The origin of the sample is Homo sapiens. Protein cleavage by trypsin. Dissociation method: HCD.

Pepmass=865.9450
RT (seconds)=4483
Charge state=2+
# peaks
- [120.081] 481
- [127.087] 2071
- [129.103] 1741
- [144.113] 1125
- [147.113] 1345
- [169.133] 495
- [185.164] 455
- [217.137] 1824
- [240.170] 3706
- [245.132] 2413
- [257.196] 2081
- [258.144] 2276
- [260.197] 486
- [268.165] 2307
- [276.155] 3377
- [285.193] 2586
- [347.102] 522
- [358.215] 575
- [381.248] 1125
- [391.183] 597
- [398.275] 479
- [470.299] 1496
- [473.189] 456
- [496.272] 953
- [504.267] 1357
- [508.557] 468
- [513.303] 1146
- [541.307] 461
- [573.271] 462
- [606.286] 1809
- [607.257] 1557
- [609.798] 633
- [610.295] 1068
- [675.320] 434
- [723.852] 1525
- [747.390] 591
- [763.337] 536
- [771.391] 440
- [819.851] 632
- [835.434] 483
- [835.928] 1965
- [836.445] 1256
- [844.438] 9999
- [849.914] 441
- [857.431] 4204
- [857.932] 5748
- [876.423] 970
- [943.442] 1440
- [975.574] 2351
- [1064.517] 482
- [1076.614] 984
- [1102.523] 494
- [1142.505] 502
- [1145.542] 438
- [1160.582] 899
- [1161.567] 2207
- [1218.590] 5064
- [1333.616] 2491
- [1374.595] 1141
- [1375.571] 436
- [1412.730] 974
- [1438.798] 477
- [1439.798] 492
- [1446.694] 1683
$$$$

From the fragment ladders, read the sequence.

The neutral mass is 1729.875 Da for the 2+ precursor at m/z 865.9450.

Here is the y series, read from the C-terminus and starting from water plus a proton (19.018):
y1 147.113: +128.095 = K
y2 276.155: +129.042 = E
y3 391.183: +115.028 = D
y4 504.267: +113.084 = L/I
y6 747.390: +243.123 = maybe D + K, or R + S; order not shown
y7 876.423: +129.033 = E
y9 1064.517: +188.094 = maybe S + T; order not shown
y10 1161.567: +97.050 = P
y11 1218.590: +57.023 = G
y12 1333.616: +115.026 = D
y13 1446.694: +113.078 = L/I
From the last y ion to the whole peptide (MH+): 284.19 = maybe K + R; order not shown

b ladder from the N-terminus, baseline proton = 1.007:
b2 285.193: +284.186 = maybe K + R; order not shown
b3 398.275: +113.082 = L/I
b4 513.303: +115.028 = D

Combined: (284.186 Da)LDGP(188.094 Da)E(243.123 Da)LDEK. These steps give only the mass of each gap. Mass does not tell L from I, so L stands for either.

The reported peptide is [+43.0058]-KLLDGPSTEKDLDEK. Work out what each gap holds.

284.186: [+43.0058]-KL, 284.185 by calculation
188.094: ST, 188.080 by calculation
243.123: KD, 243.122 by calculation
Total: 1729.873 Da calculated, 1729.875 Da from the precursor.

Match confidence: firm, 99%
Peak labels: [(147.11, "y1"), (276.16, "y2"), (391.18, "y3"), (504.27, "y4"), (747.39, "y6"), (876.42, "y7"), (1064.52, "y9"), (1161.57, "y10"), (1218.59, "y11"), (609.80, "y11 2+"), (1333.62, "y12"), (1446.69, "y13"), (723.85, "y13 2+"), (285.19, "b2"), (398.28, "b3"), (513.30, "b4"), (129.10, "y1-H2O"), (258.14, "y2-H2O"), (771.39, "y14-H2O 2+"), (268.17, "b2-NH3"), (381.25, "b3-NH3"), (496.27, "b4-NH3"), (144.11, "a1"), (257.20, "a2"), (857.43, "prec-NH3 2+"), (473.19, "int DLDE"), (857.93, "prec-NH3 2+ isotope")]